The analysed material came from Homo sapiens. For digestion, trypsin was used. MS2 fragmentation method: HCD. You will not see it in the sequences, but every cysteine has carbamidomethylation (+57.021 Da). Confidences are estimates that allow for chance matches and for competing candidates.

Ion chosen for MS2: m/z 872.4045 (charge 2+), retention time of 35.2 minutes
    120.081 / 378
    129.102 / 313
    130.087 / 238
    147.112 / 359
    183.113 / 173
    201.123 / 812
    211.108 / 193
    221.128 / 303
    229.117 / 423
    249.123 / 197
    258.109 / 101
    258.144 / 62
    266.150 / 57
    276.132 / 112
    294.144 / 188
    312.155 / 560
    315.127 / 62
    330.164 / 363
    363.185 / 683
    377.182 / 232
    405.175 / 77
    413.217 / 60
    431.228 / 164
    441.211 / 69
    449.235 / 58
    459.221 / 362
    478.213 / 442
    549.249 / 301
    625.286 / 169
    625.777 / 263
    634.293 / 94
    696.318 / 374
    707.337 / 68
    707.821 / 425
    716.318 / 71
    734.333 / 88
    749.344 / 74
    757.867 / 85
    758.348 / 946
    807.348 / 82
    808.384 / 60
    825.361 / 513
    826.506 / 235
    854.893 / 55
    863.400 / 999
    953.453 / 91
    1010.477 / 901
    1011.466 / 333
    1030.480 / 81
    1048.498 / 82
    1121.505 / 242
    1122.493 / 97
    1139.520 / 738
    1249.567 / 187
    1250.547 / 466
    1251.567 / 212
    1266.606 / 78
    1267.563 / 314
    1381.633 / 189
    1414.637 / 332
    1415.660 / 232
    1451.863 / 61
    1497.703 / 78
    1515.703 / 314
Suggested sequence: EVTFQEGKEFADSQ[Deamidated]K
Conf.: firm, 99%
Next best: none close
Molecular formula: C76H114N18O29 | Calculated mass: 1742.7999 Da | Error: -3.1 ppm | Explained intensity: 87% | Cleavages seen: 12 of 14 | Species: Homo sapiens | Measured neutral mass: 1742.794 Da
Peaks accounted for: 147.112 -> y1 +K, 363.185 -> y3 +SQ[Deamidated], 478.213 -> y4 +D, 549.249 -> y5 +A, 696.318 -> y6 +F, 825.361 -> y7 +E, 953.453 -> y8 +K, 1010.477 -> y9 +G, 1139.520 -> y10 +E, 1267.563 -> y11 +Q, 634.293 -> y11++, 1414.637 -> y12 +F, 707.821 -> y12++, 1515.703 -> y13 +T, 758.348 -> y13++, 229.117 -> b2 +EV, 330.164 -> b3 +T, 734.333 -> b6 +FQE, 1048.498 -> b9 +GKE, 1266.606 -> b11 +FA, 1381.633 -> b12 +D, 129.102 -> y1-H2O, 130.087 -> y1-NH3, 258.144 -> y2-H2O, 807.348 -> y7-H2O, 1121.505 -> y10-H2O, 1122.493 -> y10-NH3, 1250.547 -> y11-NH3, 625.777 -> y11-NH3++, 749.344 -> y13-H2O++, 211.108 -> b2-H2O, 312.155 -> b3-H2O, 459.221 -> b4-H2O, 716.318 -> b6-H2O, 1030.480 -> b9-H2O, 1249.567 -> b11-NH3, 625.286 -> b11-NH3++, 201.123 -> a2, 863.400 -> precursor-H2O++, 221.128 -> int. TF-CO, 249.123 -> int. TF, 258.109 -> int. QE, 276.132 -> int. FQ, 315.127 -> int. QEG, 377.182 -> int. TFQ, 405.175 -> int. FQE, 120.081 -> imm(F)